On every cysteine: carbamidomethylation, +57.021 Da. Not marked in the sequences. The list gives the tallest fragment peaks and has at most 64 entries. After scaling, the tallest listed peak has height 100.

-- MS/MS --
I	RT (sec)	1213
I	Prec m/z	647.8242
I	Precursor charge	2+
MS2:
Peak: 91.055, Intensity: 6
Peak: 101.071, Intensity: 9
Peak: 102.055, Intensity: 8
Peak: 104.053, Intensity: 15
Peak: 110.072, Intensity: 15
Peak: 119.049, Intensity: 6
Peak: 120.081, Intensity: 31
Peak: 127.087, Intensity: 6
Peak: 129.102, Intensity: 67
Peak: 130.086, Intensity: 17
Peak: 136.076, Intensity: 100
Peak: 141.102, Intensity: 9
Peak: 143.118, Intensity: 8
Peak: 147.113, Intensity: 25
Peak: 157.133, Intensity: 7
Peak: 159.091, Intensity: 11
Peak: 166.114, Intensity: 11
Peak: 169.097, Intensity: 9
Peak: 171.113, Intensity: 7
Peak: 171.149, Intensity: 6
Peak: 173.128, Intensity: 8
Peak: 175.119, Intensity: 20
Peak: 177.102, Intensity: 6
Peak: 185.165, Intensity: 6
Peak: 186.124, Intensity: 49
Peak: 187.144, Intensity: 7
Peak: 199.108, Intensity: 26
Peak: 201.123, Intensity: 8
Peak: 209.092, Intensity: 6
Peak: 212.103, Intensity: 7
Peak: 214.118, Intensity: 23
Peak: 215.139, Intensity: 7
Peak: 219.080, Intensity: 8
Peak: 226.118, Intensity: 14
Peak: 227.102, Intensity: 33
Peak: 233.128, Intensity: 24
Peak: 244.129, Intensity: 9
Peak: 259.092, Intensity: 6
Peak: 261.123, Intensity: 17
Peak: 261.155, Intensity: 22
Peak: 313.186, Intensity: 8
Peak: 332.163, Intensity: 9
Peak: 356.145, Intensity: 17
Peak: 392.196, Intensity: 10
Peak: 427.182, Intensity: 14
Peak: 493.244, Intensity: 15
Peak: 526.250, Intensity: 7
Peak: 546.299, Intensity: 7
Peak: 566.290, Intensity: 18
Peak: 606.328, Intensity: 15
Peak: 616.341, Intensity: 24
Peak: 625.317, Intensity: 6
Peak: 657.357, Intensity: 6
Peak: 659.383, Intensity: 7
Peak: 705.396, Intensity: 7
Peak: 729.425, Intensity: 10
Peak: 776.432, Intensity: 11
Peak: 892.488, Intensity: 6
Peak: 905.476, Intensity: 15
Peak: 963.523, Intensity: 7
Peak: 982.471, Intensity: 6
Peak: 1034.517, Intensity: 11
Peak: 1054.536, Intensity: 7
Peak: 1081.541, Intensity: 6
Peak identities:
136.08	imm. Y
129.10	y1-H2O
147.11	y1
233.13	a2
261.16	y2
566.29	y10++
130.09	y1-NH3
356.15	int. PEE
261.12	b2
606.33	y5
104.05	imm. M
905.48	y8
493.24	y4
427.18	int. PEEA
1034.52	y9
776.43	y7
392.20	y3
244.13	y2-NH3
102.06	imm. E
705.40	y6
526.25	int. PEEAV
Sequence: YPEEAVLTMNK
Assignment confidence: 99%
Molecular formula: C57H91N13O19S
Calculated monoisotopic mass: 1293.6275 Da
Mass error: +4.9 ppm
Intensity explained: 48%
Bond coverage: 10 of 10
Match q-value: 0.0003
Measured neutral mass: 1293.634 Da
Residues the ladder does not order: none

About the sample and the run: The protease used was trypsin. Spectra from Q Exactive, fragmentation method HCD.